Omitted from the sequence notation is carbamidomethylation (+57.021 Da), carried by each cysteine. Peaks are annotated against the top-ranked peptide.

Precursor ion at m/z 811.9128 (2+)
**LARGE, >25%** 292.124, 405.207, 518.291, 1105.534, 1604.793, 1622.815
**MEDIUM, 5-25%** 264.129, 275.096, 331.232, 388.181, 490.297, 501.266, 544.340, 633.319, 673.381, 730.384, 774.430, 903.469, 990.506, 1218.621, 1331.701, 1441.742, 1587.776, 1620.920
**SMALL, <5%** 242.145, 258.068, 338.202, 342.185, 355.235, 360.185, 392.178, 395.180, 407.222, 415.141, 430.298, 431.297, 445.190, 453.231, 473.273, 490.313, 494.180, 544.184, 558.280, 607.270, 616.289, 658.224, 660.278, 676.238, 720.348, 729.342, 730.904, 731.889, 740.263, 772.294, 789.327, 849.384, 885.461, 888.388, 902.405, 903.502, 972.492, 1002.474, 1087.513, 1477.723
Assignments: {"331.232": "y(3)", "430.298": "y(4)", "544.340": "y(5)", "673.381": "y(6)", "774.430": "y(7)", "903.469": "y(8)", "990.506": "y(9)", "1105.534": "y(10)", "1218.621": "y(11)", "1331.701": "y(12)", "730.384": "y(13)++", "292.124": "b(2)", "405.207": "b(3)", "518.291": "b(4)", "633.319": "b(5)", "720.348": "b(6)", "849.384": "b(7)", "885.461": "y(8)-H2O", "972.492": "y(9)-H2O", "1087.513": "y(10)-H2O", "1441.742": "y(13)-H2O", "275.096": "b(2)-NH3", "388.181": "b(3)-NH3", "501.266": "b(4)-NH3", "616.289": "b(5)-NH3", "264.129": "a(2)", "490.297": "a(4)", "1622.815": "precursor", "445.190": "IDSE internal"}
Interpretation: YQLIDSETENVLAK
Confidence: 0.99
Next best: none
Theoretical neutral mass: 1621.8199 Da | Error: -5.5 ppm | Explained intensity: 83% | Bond coverage: 11 of 13 | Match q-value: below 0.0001 | Measured neutral mass: 1621.811 Da

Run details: Digest: trypsin.